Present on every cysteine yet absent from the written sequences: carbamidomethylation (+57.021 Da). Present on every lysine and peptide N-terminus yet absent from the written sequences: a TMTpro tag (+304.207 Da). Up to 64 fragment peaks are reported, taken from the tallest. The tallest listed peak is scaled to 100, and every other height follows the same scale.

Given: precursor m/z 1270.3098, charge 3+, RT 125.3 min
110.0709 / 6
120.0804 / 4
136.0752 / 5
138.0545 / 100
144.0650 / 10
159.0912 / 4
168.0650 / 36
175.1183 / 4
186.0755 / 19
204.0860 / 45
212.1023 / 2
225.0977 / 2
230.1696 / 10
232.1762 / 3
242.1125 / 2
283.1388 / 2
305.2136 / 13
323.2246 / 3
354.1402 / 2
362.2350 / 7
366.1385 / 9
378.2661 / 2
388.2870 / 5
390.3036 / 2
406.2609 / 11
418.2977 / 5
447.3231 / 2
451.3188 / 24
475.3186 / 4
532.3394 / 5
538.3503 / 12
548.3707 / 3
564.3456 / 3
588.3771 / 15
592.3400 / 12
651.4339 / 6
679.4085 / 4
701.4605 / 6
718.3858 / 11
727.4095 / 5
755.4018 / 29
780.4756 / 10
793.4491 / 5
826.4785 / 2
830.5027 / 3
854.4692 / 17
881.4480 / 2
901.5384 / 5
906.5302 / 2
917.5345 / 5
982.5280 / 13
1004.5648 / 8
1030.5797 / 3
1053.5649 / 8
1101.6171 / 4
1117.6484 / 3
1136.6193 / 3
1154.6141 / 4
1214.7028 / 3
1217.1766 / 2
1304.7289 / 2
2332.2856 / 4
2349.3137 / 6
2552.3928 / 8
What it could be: {"TWYVQATCATQGTGLYDGLDWLSHELSK": "99%"}
Elemental formula: C159[13C]14H260N38[15N]4O52S | Calculated monoisotopic mass: 3807.9064 Da | Error: +0.3 ppm | Explained intensity: 35% | Observed mass: 3807.908 Da | Order not shown by the fragments: C8-W21
Annotated peaks: 110.0709: immonium H, 136.0752: immonium Y, 159.0912: immonium W, 305.2136: intact tag, 354.1402: int. SHE, 378.2661: a1, 406.2609: b1, 451.3188: y1, 538.3503: y2, 564.3456: a2, 592.3400: b2, 651.4339: y3, 727.4095: a3, 755.4018: b3, 780.4756: y4, 826.4785: a4, 854.4692: b4, 917.5345: y5, 982.5280: b5, 1004.5648: y6, 1053.5649: b6, 1117.6484: y7, 1154.6141: b7

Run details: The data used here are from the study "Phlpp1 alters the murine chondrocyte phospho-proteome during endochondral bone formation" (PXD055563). The sample was obtained from Mus musculus. Sample details: material: chondrocytes; extract: total protein (unenriched); fraction: 11. Proteolytic enzyme: trypsin. Tandem mass spectra were obtained on Orbitrap Fusion Lumos.